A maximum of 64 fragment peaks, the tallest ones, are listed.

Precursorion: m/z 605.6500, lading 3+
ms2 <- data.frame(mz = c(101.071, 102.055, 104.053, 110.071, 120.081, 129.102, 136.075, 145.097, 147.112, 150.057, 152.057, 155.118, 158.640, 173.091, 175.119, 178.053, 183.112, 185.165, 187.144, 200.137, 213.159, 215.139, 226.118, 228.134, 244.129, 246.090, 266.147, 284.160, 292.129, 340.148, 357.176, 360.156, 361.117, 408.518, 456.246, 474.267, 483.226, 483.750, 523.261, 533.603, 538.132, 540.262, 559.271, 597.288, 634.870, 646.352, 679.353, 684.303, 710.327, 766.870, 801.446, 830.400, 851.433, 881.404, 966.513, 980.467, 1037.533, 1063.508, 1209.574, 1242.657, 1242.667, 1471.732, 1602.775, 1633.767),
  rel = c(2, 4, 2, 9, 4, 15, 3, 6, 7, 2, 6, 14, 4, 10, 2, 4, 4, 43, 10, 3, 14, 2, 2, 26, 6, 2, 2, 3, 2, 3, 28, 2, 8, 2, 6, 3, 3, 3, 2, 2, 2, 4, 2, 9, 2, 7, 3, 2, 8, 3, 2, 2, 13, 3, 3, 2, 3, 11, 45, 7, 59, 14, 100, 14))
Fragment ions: 102.055 E immonium; 104.053 M immonium; 129.102 y1-H2O; 147.112 y1; 185.165 a2; 200.137 y2-H2O; 213.159 b2; 228.134 int. NL; 246.090 int. MN; 357.176 int. LNE; 361.117 int. MND; 679.353 y12++; 801.446 y7; 851.433 y15++; 1242.667 y11; 1471.732 y13; 1602.775 y14
Assignment: LVMNDPSEKNLNELAK
P(correct): 0.90
PTMs: none
Calculated monoisotopic mass: 1813.9244 Da
Error: +2.1 ppm
Backbone bonds with an ion: 7 of 15
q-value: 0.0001
Organism: Escherichia coli
Order taken from the database: P6-K9, N10-A15

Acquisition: The sample was sourced from Escherichia coli. Conditions of this sample: strain: chi1488 (minicell-producing); material: minicells (cell poles); extract: anti-GFP pull-down of MS2-GFP-bound RNA, on-bead tryptic digest. Protein digestion was performed with trypsin. The data come from Q Exactive Plus. Charge deconvolution was applied to those fragments whose charge was readable.